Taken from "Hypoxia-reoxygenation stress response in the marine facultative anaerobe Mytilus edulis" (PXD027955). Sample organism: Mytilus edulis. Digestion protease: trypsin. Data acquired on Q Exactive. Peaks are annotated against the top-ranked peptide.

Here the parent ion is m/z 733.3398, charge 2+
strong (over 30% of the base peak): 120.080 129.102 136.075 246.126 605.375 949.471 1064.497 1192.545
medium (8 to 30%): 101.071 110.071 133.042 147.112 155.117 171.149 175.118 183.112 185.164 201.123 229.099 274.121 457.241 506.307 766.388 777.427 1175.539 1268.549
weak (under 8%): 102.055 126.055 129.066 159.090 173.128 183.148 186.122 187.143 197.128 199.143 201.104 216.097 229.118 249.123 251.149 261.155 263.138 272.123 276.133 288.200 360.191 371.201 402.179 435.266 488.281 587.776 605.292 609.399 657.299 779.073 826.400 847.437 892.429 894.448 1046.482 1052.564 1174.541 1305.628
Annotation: 175.118 (y1) | 288.200 (y2) | 435.266 (y3) | 506.307 (y4) | 605.375 (y5) | 777.427 (y7) | 949.471 (y9) | 1064.497 (y10) | 1192.545 (y11) | 1305.628 (y12) | 274.121 (b2) | 402.179 (b3) | 1046.482 (y10-H2O) | 1174.541 (y11-H2O) | 1175.539 (y11-NH3) | 587.776 (y11-H2O++) | 133.042 (a1) | 246.126 (a2) | 272.123 (internal GDV) | 101.071 (imm. Q) | 120.080 (imm. F)
Interpretation: C(+57.02)LQN(+0.98)GDGDVAFLR (near certain, 99%)
Modifications: carbamidomethylation on C1 and deamidation on N4; Elemental formula: C61H96N18O22S; Calculated monoisotopic mass: 1464.6667 Da; Bond coverage: 10 of 12; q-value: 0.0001; Protein match: MFI2 (MEDL_31881, A0A8S3SAT8); Protein positions: 141-153; Species: Mytilus edulis; Order not fixed by the main ion series: G5-D6, G7-D8